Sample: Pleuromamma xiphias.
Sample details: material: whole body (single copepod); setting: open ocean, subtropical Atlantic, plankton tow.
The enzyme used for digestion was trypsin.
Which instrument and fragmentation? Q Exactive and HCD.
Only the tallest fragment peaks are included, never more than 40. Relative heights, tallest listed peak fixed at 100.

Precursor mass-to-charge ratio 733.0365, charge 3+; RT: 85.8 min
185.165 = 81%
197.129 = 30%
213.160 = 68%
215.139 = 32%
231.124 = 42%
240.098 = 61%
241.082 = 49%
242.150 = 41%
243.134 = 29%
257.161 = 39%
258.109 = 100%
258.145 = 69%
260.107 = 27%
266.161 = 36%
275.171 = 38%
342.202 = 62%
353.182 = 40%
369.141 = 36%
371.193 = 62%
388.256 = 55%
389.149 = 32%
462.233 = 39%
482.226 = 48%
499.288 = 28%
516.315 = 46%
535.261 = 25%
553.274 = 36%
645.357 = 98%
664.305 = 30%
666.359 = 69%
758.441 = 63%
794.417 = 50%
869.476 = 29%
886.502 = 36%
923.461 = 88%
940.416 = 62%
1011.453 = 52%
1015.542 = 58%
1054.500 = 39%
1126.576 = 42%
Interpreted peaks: no assignments
Possible identities: none found